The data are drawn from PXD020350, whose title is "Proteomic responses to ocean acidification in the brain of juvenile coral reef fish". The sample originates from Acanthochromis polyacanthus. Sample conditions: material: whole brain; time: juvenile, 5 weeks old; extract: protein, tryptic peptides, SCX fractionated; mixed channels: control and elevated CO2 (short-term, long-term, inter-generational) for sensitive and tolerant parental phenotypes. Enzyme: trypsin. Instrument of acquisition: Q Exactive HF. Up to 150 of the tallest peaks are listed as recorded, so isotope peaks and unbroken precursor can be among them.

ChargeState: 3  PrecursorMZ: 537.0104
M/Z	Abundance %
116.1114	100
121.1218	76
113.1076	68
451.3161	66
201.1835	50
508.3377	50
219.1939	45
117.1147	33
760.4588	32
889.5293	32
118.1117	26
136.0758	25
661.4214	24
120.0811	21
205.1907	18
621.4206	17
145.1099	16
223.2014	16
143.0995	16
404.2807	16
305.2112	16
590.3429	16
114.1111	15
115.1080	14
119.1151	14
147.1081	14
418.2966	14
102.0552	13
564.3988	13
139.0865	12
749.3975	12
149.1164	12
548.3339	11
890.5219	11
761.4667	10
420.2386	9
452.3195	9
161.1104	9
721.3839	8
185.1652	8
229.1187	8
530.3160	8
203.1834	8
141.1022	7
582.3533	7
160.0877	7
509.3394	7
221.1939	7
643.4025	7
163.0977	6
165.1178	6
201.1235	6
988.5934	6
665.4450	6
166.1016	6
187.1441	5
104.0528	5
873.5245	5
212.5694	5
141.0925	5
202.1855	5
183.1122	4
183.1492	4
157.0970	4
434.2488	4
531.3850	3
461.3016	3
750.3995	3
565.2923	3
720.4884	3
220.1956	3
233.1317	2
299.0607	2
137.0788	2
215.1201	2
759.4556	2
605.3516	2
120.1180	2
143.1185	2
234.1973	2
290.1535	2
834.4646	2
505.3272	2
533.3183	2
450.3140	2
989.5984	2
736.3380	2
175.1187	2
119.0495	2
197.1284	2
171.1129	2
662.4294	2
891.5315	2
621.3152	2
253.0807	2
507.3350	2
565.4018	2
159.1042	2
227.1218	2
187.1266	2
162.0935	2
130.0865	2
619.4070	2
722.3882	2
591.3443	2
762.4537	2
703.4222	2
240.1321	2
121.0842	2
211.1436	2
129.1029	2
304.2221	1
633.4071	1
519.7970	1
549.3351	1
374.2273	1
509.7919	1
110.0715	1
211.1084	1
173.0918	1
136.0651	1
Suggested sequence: (+304.21)-VGSLVEVIGK(+304.21), 99%
Formula: C59[13C]14H129N17[15N]2O20
Calculated monoisotopic mass: 1608.0072 Da
Matched intensity: 52%
Backbone bonds with an ion: 8 of 9
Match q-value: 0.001
Observed mass: 1608.009 Da
Fragment annotation: 116.11 reporter; 121.12 reporter; 113.11 reporter; 451.32 y1; 508.34 y2; 117.11 reporter; 889.53 b6; 118.11 reporter; 661.42 b4; 621.42 y3; 404.28 b1; 305.21 cleaved tag; 114.11 reporter; 115.11 reporter; 119.12 reporter; 102.06 E immonium; 548.33 b3; 452.32 y1 isotope; 530.32 b3-H2O; 509.34 y2 isotope; 643.40 b4-H2O; 988.59 b7; 461.30 b2; 720.49 y4; 120.12 reporter; 989.60 b7 isotope; 662.43 b4 isotope; 549.34 b3 isotope